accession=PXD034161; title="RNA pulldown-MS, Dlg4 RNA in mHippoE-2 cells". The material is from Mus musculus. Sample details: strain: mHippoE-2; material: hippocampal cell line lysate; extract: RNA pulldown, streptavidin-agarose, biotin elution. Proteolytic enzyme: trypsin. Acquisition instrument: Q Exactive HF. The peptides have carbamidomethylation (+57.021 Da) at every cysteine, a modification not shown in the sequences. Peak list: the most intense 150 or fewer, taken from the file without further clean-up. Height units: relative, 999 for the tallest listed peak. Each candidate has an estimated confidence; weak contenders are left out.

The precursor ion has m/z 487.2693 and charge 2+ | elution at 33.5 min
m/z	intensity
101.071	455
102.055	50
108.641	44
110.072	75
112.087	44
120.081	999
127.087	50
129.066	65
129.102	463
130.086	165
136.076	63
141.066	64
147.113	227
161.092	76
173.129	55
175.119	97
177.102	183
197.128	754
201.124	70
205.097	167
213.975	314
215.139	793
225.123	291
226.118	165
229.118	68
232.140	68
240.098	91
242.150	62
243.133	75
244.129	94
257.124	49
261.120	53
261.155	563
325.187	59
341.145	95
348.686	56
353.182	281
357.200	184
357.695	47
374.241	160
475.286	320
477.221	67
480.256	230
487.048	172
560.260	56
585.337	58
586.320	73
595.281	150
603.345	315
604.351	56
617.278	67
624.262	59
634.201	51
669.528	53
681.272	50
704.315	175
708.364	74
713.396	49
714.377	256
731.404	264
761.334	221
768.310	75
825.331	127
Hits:
1. ELQQTINK - 99%
Modifications: none; Theoretical neutral mass: 972.5240 Da; Mass error: +0.0 ppm; Cleavages seen: 6 of 7; Residues the ladder does not order: E1-L2
Fragment annotation: 101.071 imm. Q, 102.055 a1, 129.102 y1-H2O, 130.086 y1-NH3, 147.113 y1, 215.139 a2, 225.123 b2-H2O, 242.150 internal LQ, 243.133 b2, 244.129 y2-NH3, 257.124 internal QQ, 261.155 y2, 353.182 b3-H2O, 357.200 y6-H2O++, 357.695 y6-NH3++, 374.241 y3, 475.286 y4, 585.337 y5-H2O, 586.320 y5-NH3, 603.345 y5, 604.351 y5 iso1, 714.377 y6-NH3, 731.404 y6